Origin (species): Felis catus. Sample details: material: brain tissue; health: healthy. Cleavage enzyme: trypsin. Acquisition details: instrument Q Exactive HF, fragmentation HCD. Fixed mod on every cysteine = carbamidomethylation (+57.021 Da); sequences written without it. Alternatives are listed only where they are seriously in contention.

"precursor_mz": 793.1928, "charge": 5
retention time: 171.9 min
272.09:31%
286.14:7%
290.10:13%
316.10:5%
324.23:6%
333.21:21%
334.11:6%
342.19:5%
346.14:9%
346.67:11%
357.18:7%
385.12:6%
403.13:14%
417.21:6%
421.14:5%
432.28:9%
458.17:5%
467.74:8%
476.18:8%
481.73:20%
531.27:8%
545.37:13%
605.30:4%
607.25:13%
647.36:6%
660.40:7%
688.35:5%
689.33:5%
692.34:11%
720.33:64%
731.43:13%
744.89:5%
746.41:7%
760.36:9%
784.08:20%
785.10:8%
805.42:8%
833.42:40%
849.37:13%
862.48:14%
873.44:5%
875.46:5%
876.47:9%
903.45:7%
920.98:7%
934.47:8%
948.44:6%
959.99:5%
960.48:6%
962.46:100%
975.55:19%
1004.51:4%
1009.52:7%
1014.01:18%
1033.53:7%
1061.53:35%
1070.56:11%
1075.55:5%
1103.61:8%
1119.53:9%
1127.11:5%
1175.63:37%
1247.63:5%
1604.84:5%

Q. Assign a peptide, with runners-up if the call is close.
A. DGRDYIIEVMDSSMPLIGEHVEEDKQLMADLVVSK
Conf.: 99%

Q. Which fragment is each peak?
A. 333.21 (y3) | 432.28 (y4) | 545.37 (y5) | 660.40 (y6) | 731.43 (y7) | 862.48 (y8) | 975.55 (y9) | 1103.61 (y10) | 920.98 (y16++) | 1014.01 (y18++) | 1070.56 (y19++) | 1175.63 (y21++) | 784.08 (y21+++) | 607.25 (b5) | 720.33 (b6) | 833.42 (b7) | 417.21 (b7++) | 962.46 (b8) | 481.73 (b8++) | 1061.53 (b9) | 531.27 (b9++) | 692.34 (a6) | 805.42 (a7) | 934.47 (a8) | 1033.53 (a9) | 272.09 (int(DSS-H2O)) | 290.10 (int(DSS)) | 316.10 (int(MDS-H2O)) | 324.23 (int(PLI)) | 334.11 (int(MDS)) | 342.19 (int(MPL)) | 346.14 (int(VMD)) | 421.14 (int(MDSS)) | 647.36 (int(PLIGEH))

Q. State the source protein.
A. Synapsin III (SYN3, A0ABI7ZEI3), residues 358 to 392.

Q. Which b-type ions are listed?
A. b5, b6, b7, b8 and b9.

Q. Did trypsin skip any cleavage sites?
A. Yes, 2: after R3 and K25.

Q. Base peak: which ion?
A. At m/z 962.46: b8, corresponding to the first 8 residues (DGRDYIIE), charge 1+.